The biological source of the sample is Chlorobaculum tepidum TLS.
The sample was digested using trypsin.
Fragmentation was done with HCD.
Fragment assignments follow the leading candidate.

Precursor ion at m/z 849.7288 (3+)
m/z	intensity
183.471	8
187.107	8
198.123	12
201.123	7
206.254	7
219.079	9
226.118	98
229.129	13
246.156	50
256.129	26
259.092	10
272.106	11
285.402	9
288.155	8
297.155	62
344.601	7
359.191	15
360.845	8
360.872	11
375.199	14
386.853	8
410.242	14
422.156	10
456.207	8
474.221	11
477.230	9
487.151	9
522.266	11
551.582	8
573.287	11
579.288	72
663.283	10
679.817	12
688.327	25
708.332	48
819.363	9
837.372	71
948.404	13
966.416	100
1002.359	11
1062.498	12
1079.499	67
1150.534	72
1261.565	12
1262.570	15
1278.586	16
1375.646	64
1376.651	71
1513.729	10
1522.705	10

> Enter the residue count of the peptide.
Residues: 23.

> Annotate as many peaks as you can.
- 966.416: y8
- 226.118: int(PQ)
- 1150.534: y10
- 579.288: y5
- 1376.651: y12 isotope
- 837.372: y7
- 1079.499: y9
- 1375.646: y12
- 297.155: int(PQA)
- 246.156: y2
- 708.332: y6
- 256.129: b3-H2O
- 688.327: y12^2
- 1278.586: y11
- 359.191: int(SSLA)
- 1262.570: y11-NH3 isotope
- 375.199: y3
- 410.242: int(PQAL)
- 948.404: y8-H2O
- 229.129: y2-NH3
- 198.123: int(PQ-CO)
- 679.817: y12-NH3^2
- 1261.565: y11-NH3
- 522.266: y4
- 573.287: b6
- 259.092: int(EE)
- 1522.705: y13
- 819.363: y7-H2O
- 187.107: b2
- 288.155: int(SSL)
- 201.123: int(SL)

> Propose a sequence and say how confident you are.
VSSLADYMASFPQALEEEGFEAR
Confidence: secure
Competing matches: -